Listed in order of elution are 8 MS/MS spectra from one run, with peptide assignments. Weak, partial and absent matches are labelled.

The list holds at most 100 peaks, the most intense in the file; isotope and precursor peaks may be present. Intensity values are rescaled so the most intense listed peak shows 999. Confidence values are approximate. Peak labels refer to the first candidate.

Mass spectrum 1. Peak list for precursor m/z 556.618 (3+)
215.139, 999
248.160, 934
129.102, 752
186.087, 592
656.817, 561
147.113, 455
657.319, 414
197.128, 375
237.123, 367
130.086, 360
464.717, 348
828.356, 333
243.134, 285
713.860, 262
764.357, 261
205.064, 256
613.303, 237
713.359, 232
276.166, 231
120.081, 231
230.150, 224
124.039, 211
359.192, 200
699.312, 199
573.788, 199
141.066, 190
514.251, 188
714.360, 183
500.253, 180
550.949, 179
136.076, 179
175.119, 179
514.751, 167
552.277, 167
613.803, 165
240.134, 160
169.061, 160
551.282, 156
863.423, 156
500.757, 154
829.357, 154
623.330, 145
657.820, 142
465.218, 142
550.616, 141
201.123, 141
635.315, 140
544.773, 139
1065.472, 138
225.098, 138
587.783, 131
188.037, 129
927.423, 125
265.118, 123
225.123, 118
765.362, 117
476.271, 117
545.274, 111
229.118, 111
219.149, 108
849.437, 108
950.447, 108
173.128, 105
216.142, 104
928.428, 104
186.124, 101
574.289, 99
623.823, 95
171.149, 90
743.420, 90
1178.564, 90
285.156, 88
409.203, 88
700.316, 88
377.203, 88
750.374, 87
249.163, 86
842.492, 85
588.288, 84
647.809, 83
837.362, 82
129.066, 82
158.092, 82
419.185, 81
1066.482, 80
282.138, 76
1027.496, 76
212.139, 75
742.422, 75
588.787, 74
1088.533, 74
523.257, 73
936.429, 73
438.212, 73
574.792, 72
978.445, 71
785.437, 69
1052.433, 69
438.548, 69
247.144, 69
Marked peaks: y1 +K = 147.113; y2 +T = 248.160; y3 +E = 377.203; y4 +V = 476.271; y9 = 1088.533; y9++ = 544.773; y10++ +H = 613.303; y11++ +S = 656.817; y11+++ = 438.212; y12++ +I = 713.359; b2 +EL = 243.134; b9++ = 523.257; y1-H2O = 129.102; y1-NH3 = 130.086; y2-H2O = 230.150; y3-H2O = 359.192; y11-H2O++ = 647.809; b2-H2O = 225.123; b8-H2O++ = 464.717; b9-H2O = 1027.496; b9-H2O++ = 514.251; b10-H2O++ = 587.783; a2 = 215.139; precursor-H2O+++ = 550.616; int IS-CO = 173.128; int IS = 201.123; int VF-CO = 219.149; int SH = 225.098; int VE = 229.118; int VF = 247.144; immonium F = 120.081; a2 isotope = 216.142; y2 isotope = 249.163; y11+++ isotope = 438.548; b8-H2O++ isotope = 465.218; b9-H2O++ isotope = 514.751; y9++ isotope = 545.274; precursor-H2O+++ isotope = 550.949; precursor-H2O+++ 2nd isotope = 551.282; b10-H2O++ isotope = 588.288; b10-H2O++ 2nd isotope = 588.787; y10++ isotope = 613.803; y11++ isotope = 657.319; y11++ 2nd isotope = 657.820; y12++ isotope = 713.860; y12++ 2nd isotope = 714.360
Sequence: ELISHGH(+57.02)DVFVETK (confidence 0.65) / ELISHGHD(+57.02)VFVETK (confidence 0.10)
The peaks do not settle the modification site.

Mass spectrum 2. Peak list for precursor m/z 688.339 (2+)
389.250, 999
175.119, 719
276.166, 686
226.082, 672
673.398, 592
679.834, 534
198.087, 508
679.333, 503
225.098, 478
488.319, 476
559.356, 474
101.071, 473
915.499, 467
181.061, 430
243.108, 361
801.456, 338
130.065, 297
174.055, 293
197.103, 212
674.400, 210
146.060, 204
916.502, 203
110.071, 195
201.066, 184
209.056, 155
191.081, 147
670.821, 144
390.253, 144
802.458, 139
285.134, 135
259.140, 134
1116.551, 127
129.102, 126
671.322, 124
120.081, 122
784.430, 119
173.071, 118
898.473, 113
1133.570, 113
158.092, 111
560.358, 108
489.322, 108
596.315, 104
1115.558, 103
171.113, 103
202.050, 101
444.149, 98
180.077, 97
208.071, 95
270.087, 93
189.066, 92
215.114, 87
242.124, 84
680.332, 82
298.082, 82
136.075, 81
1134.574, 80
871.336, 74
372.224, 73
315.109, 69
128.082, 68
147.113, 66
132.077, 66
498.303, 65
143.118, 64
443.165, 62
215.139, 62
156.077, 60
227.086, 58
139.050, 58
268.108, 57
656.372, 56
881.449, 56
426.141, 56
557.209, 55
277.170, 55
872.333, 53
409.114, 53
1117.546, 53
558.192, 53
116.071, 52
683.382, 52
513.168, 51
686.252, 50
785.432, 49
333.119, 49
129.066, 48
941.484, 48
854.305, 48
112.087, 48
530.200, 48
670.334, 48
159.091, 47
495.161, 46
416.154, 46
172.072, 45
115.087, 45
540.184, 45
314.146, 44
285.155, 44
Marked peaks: y1 +R = 175.119; y2 +T = 276.166; y3 +L = 389.250; y4 +V = 488.319; y5 +A = 559.356; y6 +N = 673.398; y7 +Q = 801.456; y8 +N = 915.499; y9 +W(+31.99) = 1133.570; b2 +QN = 243.108; y1-NH3 = 158.092; y2-NH3 = 259.140; y3-NH3 = 372.224; y6-NH3 = 656.372; y7-NH3 = 784.430; y8-NH3 = 898.473; y9-H2O = 1115.558; y9-NH3 = 1116.551; b2-H2O = 225.098; b2-NH3 = 226.082; b3-H2O = 443.165; b3-NH3 = 444.149; b4-H2O = 557.209; b4-NH3 = 558.192; b5-NH3 = 686.252; b7-NH3 = 871.336; a1 = 101.071; a2 = 215.114; precursor-H2O++ = 679.333; int AV-CO = 143.118; int AV = 171.113; int LT = 215.139; int NAV = 285.155; int QNA = 314.146; int NW(+31.99) = 333.119; immonium R-NH3 = 112.087; immonium W = 159.091; b2-NH3 isotope = 227.086; y2 isotope = 277.170; y3 isotope = 390.253; y4 isotope = 489.322; y5 isotope = 560.358; y6 isotope = 674.400; precursor-H2O++ isotope = 679.834; precursor-H2O++ 2nd isotope = 680.332; y7-NH3 isotope = 785.432; y7 isotope = 802.458; b7-NH3 isotope = 872.333; y8 isotope = 916.502; y9-NH3 isotope = 1117.546; y9 isotope = 1134.574
Sequence: QNW(+31.99)NQNAVLTR (confidence 0.90)
Mods: dioxidation on W3 | Backbone bonds with an ion: 9 of 10 | Source protein: GlcNAc-binding protein A (gbpA, B6EQB6) | Protein's organism: Aliivibrio salmonicida

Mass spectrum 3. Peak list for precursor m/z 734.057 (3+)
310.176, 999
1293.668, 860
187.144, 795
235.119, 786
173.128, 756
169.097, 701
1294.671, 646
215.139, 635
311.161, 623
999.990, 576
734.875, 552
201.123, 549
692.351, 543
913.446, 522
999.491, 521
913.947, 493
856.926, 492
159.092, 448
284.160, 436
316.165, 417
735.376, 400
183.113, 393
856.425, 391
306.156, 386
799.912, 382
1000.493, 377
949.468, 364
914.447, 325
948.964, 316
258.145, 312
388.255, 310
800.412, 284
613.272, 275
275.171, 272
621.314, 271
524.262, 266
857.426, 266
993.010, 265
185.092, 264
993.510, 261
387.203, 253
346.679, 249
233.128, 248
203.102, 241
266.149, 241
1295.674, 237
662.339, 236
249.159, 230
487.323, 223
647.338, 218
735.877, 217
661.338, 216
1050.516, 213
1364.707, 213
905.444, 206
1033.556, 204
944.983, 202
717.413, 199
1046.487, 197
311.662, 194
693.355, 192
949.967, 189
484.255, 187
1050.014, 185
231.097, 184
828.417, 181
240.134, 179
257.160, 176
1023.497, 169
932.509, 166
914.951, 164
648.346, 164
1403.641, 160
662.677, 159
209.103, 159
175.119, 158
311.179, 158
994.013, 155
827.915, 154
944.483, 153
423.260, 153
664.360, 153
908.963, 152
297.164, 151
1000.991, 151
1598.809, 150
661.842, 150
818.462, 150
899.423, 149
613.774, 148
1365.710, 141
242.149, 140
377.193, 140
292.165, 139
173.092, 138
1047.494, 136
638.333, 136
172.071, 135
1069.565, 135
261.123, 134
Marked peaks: y2 +QK = 275.171; y3 +L = 388.255; y4 +V = 487.323; y6 +TE = 717.413; y7 +T = 818.462; y8 +N = 932.509; y9 +T = 1033.556; y11 +PY = 1293.668; y11++ = 647.338; y12 +A = 1364.707; y14 +PH = 1598.809; y14++ = 799.912; y16++ +FA = 908.963; y17++ +A = 944.483; y18++ +P = 993.010; y18+++ = 662.339; b2 +IT = 215.139; b16++ = 856.926; y2-H2O = 257.160; y2-NH3 = 258.145; y11-H2O++ = 638.333; a2 = 187.144; int APH = 306.156; int PAF = 316.165; int APHA = 377.193; int PAFA = 387.203; int PAFAP = 484.255; int PAFAPH = 621.314; y18+++ isotope = 662.677; y14++ isotope = 800.412; b16++ isotope = 857.426; y17++ isotope = 944.983; y18++ isotope = 993.510; y18++ 2nd isotope = 994.013; y11 isotope = 1294.671; y11 2nd isotope = 1295.674; y12 isotope = 1365.710
Sequence: ITPAFAPHAPYTNTTEVLQK isolated at M+1 (confidence 0.99)
Mods: none | Backbone bonds with an ion: 13 of 19 | Source protein: Amidohydrolase (VSAL_I1326, B6EKC7) | Protein's organism: Aliivibrio salmonicida

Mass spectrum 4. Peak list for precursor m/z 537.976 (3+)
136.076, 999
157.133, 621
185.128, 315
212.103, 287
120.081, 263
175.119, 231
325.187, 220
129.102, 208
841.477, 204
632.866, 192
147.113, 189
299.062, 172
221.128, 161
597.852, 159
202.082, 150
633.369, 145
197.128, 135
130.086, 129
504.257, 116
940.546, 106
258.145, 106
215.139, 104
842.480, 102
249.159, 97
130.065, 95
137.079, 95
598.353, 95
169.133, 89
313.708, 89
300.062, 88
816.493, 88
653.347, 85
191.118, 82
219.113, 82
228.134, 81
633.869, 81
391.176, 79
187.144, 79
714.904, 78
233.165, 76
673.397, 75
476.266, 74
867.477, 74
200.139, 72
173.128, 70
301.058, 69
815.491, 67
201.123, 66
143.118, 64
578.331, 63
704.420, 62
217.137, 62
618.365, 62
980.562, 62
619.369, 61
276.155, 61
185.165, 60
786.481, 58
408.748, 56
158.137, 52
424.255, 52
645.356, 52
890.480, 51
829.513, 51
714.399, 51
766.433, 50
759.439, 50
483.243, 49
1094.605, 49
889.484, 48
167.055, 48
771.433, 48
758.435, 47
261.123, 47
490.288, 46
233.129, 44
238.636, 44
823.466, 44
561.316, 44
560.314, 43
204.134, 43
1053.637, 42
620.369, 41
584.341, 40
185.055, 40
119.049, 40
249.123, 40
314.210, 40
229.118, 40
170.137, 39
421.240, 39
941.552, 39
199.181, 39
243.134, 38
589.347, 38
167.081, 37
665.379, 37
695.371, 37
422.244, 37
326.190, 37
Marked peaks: y1 +K = 147.113; y2 +E = 276.155; y4 +TL = 490.288; y6 +TL = 704.420; y7 +H = 841.477; y7++ = 421.240; y8 +V = 940.546; y9 +L = 1053.637; y10++ +N = 584.341; y11++ +P = 632.866; y11+++ = 422.244; y12++ +Y = 714.399; b2 +AL = 185.128; b7 = 771.433; y1-H2O = 129.102; y1-NH3 = 130.086; y2-H2O = 258.145; y7-H2O = 823.466; b8-H2O = 890.480; a2 = 157.133; int PNL = 325.187; int PNLV = 424.255; int PNLVH = 561.316; immonium Y = 136.076; immonium Y isotope = 137.079; a2 isotope = 158.137; int PNL isotope = 326.190; y11++ isotope = 633.369; y11++ 2nd isotope = 633.869; y12++ isotope = 714.904; y7 isotope = 842.480; y8 isotope = 941.552
Sequence: ALYPNLVHTLTLEK (confidence 0.99)
Mods: none | Backbone bonds with an ion: 10 of 13 | Source protein: Immunogenic protein (VSAL_I1229, B6EJP9) | Protein's organism: Aliivibrio salmonicida | Peptide ends: one end was not made by the enzyme

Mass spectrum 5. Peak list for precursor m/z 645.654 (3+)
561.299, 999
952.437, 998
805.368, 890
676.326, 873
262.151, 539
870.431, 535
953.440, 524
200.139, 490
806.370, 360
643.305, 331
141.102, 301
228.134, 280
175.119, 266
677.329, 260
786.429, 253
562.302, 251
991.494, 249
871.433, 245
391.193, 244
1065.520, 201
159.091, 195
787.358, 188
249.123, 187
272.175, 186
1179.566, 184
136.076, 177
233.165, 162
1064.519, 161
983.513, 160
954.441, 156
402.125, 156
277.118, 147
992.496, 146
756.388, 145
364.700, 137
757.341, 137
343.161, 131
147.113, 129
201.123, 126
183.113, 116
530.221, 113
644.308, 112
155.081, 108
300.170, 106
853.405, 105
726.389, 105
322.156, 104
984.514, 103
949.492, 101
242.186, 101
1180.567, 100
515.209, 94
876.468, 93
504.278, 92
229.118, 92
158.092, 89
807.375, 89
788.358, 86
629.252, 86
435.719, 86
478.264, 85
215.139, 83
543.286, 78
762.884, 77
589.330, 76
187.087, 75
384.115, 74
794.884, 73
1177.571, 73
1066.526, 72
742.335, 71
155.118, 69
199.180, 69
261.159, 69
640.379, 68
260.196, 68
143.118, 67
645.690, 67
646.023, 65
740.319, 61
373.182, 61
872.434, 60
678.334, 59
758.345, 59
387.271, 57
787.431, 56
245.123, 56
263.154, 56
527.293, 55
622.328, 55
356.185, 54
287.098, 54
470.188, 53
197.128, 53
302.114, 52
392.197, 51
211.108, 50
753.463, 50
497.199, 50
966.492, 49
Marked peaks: y1 +R = 175.119; y2 +S = 262.151; y3 +E = 391.193; y4 +L = 504.278; y5 +G = 561.299; y6 +D = 676.326; y7 +E = 805.368; y8 +F = 952.437; y9 +I = 1065.520; y10 +N = 1179.566; b2 +IK = 242.186; b6 = 643.305; b6++ = 322.156; b7 +I = 756.388; b8 +N = 870.431; b8++ = 435.719; b9 +I = 983.513; y1-NH3 = 158.092; y2-NH3 = 245.123; y3-H2O = 373.182; y5-H2O = 543.286; y7-H2O = 787.358; b8-NH3 = 853.405; b9-NH3 = 966.492; int IN-CO = 200.139; int DI-CO = 201.123; int IN = 228.134; int DI = 229.118; int IF-CO = 233.165; int FE-CO = 249.123; int IF = 261.159; int FE = 277.118; int N(+0.98)GN = 287.098; int NDI = 343.161; int N(+0.98)GND = 402.125; y2 isotope = 263.154; y3 isotope = 392.197; y5 isotope = 562.302; b6 isotope = 644.308; y6 isotope = 677.329; y6 2nd isotope = 678.334; y7-H2O isotope = 788.358; y7 isotope = 806.370; y7 2nd isotope = 807.375; b8 isotope = 871.433; b8 2nd isotope = 872.434; y8 isotope = 953.440; y8 2nd isotope = 954.441; b9 isotope = 984.514; y9 isotope = 1066.526; y10 isotope = 1180.567
Sequence: IKN(+0.98)GNDINIFEDGLESR (confidence 0.90) / IKNGN(+0.98)DINIFEDGLESR (confidence 0.05)
The peaks do not settle the modification site.
Mods: deamidation on N3 | Backbone bonds with an ion: 12 of 16 | Source protein: NAD dependent epimerase/dehydratase (VSAL_I3029, B6EHD6) | Protein's organism: Aliivibrio salmonicida

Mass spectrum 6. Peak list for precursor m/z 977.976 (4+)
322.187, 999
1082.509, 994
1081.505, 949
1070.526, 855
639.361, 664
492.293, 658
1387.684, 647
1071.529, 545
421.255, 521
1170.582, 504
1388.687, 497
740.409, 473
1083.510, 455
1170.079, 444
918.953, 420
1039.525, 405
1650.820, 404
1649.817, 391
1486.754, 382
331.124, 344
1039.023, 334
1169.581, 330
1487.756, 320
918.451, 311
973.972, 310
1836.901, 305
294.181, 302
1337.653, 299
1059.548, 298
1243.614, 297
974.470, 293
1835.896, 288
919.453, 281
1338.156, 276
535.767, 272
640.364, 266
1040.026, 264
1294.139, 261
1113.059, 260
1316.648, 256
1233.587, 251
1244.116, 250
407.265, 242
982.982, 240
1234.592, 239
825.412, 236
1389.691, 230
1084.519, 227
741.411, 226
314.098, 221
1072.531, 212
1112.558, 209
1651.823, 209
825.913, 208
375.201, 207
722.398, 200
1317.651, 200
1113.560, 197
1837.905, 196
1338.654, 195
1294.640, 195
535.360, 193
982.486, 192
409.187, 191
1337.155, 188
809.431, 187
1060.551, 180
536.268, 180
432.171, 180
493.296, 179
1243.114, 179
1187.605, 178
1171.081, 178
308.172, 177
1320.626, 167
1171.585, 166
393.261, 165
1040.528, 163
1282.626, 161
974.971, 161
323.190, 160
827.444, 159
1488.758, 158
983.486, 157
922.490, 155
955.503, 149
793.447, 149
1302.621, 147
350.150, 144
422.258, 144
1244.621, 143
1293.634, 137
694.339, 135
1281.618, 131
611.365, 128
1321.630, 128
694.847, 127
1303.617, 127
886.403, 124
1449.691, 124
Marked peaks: y2 +FK = 294.181; y3 +L = 407.265; y4 +K = 535.360; y6 +EE = 793.447; y7 +E = 922.490; y8 +H = 1059.548; y9 +Q = 1187.605; y10 +E = 1316.648; y11 +A = 1387.684; y11++ = 694.339; y12 +V = 1486.754; y13 +Y = 1649.817; y13++ = 825.412; y14 +W = 1835.896; y14++ = 918.451; y15++ +Q = 982.486; y16++ +L = 1039.023; y17++ +F = 1112.558; y18++ +N = 1169.581; y19++ +F = 1243.114; y20++ +T = 1293.634; y21++ +S = 1337.155; b3 +LAH = 322.187; b4 +V = 421.255; b5 +A = 492.293; b6 +F = 639.361; b7 +T = 740.409; b8 +S = 827.444; b9 +Q = 955.503; b10 +D = 1070.526; b10++ = 535.767; b11 +Y = 1233.587; b12 +S = 1320.626; b27+++ = 1081.505; y15-NH3++ = 973.972; b7-H2O = 722.398; b8-H2O = 809.431; b12-H2O = 1302.621; a4 = 393.261; a6 = 611.365; int AHV = 308.172; int SQD = 331.124; int WY = 350.150; int NFL = 375.201; int FNF = 409.187; int TSQD = 432.171; b3 isotope = 323.190; b4 isotope = 422.258; b5 isotope = 493.296; b10++ isotope = 536.268; b6 isotope = 640.364; y11++ isotope = 694.847; b7 isotope = 741.411; y13++ isotope = 825.913; y14++ isotope = 918.953; y14++ 2nd isotope = 919.453; y15-NH3++ isotope = 974.470; y15-NH3++ 2nd isotope = 974.971; y15++ isotope = 982.982; y15++ 2nd isotope = 983.486; y16++ isotope = 1039.525; y16++ 2nd isotope = 1040.026; y16++ 3rd isotope = 1040.528; y8 isotope = 1060.551; b10 isotope = 1071.529; b10 2nd isotope = 1072.531; y17++ isotope = 1113.059; y17++ 2nd isotope = 1113.560; y18++ isotope = 1170.079; y18++ 2nd isotope = 1170.582; y18++ 3rd isotope = 1171.081; b11 isotope = 1234.592; y19++ isotope = 1243.614; y19++ 2nd isotope = 1244.116; y19++ 3rd isotope = 1244.621; y20++ isotope = 1294.139; y20++ 2nd isotope = 1294.640; b12-H2O isotope = 1303.617; y10 isotope = 1317.651; b12 isotope = 1321.630; y21++ isotope = 1337.653; y21++ 2nd isotope = 1338.156; y21++ 3rd isotope = 1338.654; y11 isotope = 1388.687; y11 2nd isotope = 1389.691; y12 isotope = 1487.756; y12 2nd isotope = 1488.758; y13 isotope = 1650.820; y13 2nd isotope = 1651.823; y14 isotope = 1836.901; y14 2nd isotope = 1837.905
Sequence: LAHVAFTSQDYSTFNFLQWYVAEQHEEEKLFK isolated at M+3 (confidence 0.99)
Mods: none | Backbone bonds with an ion: 28 of 31 | Source protein: Ferritin (ftnA, B6EGR6) | Protein's organism: Aliivibrio salmonicida

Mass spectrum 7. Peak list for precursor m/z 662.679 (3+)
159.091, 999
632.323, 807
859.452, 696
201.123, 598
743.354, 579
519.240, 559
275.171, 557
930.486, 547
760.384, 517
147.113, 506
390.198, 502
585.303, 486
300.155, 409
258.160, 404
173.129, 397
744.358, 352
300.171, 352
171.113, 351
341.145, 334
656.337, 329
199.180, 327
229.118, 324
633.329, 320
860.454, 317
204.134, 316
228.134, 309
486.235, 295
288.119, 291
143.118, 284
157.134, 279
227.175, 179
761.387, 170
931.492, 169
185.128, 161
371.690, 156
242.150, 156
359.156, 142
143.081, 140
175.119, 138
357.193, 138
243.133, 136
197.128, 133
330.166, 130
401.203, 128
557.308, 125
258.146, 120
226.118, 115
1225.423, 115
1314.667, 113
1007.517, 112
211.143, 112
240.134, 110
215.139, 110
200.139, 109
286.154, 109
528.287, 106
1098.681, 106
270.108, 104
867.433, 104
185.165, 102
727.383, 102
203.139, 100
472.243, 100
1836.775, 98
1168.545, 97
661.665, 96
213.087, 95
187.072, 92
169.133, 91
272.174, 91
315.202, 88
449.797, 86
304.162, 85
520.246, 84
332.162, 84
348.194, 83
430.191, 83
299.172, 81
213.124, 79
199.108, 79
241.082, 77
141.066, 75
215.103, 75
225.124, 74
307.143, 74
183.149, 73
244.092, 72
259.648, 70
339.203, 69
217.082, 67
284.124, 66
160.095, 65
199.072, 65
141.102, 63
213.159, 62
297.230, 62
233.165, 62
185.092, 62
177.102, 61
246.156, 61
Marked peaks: y1 +K = 147.113; y2 +G = 204.134; y3 +A = 275.171; y4 +D = 390.198; y5 +E = 519.240; y6 +L = 632.323; y7 +Q = 760.384; y8 +V = 859.452; y9 +A = 930.486; b2 +AD = 187.072; b3 +I = 300.155; b4 +W = 486.235; b5 +V = 585.303; b6 +A = 656.337; b7 +A = 727.383; y3-NH3 = 258.146; y7-NH3 = 743.354; y7-H2O++ = 371.690; a5 = 557.308; int AA = 143.081; int VA-CO = 143.118; int IA-CO = 157.134; int VA = 171.113; int IA = 185.128; int TD-H2O = 199.072; int VQ-CO = 200.139; int DI-CO = 201.123; int LE-CO = 215.139; int TD = 217.082; int LE-H2O = 225.124; int VQ = 228.134; int DI = 229.118; int QL = 242.150; int LE = 243.133; int DAG = 244.092; int WV-CO = 258.160; int ATD-H2O = 270.108; int IW-CO = 272.174; int WV = 286.154; int ATD = 288.119; int AVQ = 299.172; int IW = 300.171; int TDI = 330.166; int WVA = 357.193; int AATD = 359.156; int ATDI = 401.203; immonium W = 159.091; immonium W isotope = 160.095; y5 isotope = 520.246; y6 isotope = 633.329; y7-NH3 isotope = 744.358; y7 isotope = 761.387; y8 isotope = 860.454; y9 isotope = 931.492
Sequence: ADIWVAATDIAVQLEDAGK (confidence 0.99)
Mods: none | Backbone bonds with an ion: 15 of 18 | Source protein: PTS system, lactose/cellobiose specific IIB subunit (VSAL_II0823, B6ES91) | Protein's organism: Aliivibrio salmonicida | Peptide ends: one end was not made by the enzyme

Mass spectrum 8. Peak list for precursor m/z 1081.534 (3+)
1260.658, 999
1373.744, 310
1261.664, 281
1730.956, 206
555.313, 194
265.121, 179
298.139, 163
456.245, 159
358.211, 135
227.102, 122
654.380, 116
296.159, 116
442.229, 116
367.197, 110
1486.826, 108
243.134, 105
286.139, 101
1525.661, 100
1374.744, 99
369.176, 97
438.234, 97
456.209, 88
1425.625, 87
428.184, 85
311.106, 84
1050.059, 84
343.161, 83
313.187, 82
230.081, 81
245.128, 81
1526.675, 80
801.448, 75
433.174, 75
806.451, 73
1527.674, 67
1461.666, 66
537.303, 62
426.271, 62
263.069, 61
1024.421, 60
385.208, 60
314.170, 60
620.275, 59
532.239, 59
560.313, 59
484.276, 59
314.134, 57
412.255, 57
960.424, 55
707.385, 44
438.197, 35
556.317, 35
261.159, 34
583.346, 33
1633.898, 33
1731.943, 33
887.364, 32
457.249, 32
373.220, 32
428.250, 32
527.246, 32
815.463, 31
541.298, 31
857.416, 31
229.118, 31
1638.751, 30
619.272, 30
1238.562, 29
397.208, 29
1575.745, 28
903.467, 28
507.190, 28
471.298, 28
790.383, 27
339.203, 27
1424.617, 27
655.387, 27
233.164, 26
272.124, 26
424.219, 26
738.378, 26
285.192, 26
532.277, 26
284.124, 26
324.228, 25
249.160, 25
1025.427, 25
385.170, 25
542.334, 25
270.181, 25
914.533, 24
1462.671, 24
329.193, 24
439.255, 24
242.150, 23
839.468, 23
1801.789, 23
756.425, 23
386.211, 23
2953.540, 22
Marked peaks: y2 +M(+15.99)V = 265.121; y3 +Y = 428.184; y8 = 887.364; y9 +H = 1024.421; y11 +TL = 1238.562; y13 +GE = 1424.617; y14 +T = 1525.661; y15 +I = 1638.751; b2 +EI = 243.134; b3 +A = 314.170; b4 +A = 385.208; b5 +A = 456.245; b6 +V = 555.313; b7 +V = 654.380; b8 +F = 801.448; b9 +L = 914.533; y9-CH4SO = 960.424; y14-CH4SO = 1461.666; b3-H2O = 296.159; b4-H2O = 367.197; b5-H2O = 438.234; b6-H2O = 537.303; a5 = 428.250; int AAV = 242.150; int AVV = 270.181; int EAA = 272.124; int PEA = 298.139; int AAAV = 313.187; int SPE = 314.134; int PEAA = 369.176; int ASPE = 385.170; int PEAAY = 532.239; b4 isotope = 386.211; b5 isotope = 457.249; b6 isotope = 556.317; b7 isotope = 655.387; y9 isotope = 1025.427; y13 isotope = 1425.625; y14-CH4SO isotope = 1462.671; y14 isotope = 1526.675; y14 2nd isotope = 1527.674
Sequence: EIAAAVVFLASPEAAYITGETLHVN(+0.98)GGMYM(+15.99)V isolated at M+1 (confidence 0.90)
Mods: deamidation on N25 and oxidation on M30 | Backbone bonds with an ion: 16 of 30 | Source protein: 3-oxoacyl-[acyl-carrier-protein] reductase (fabG, B6EJ00) | Protein's organism: Aliivibrio salmonicida

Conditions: Biological source: Aliivibrio salmonicida LFI1238. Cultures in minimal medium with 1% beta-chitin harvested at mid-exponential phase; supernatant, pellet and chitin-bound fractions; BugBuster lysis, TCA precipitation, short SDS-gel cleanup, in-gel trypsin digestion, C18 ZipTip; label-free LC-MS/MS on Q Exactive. Recorded for this sample: strain: LFI1238; medium: minimal medium with 1% beta-chitin as sole carbon source; time: mid-exponential phase. The proteins underwent trypsin digestion. Setup: Q Exactive, HCD.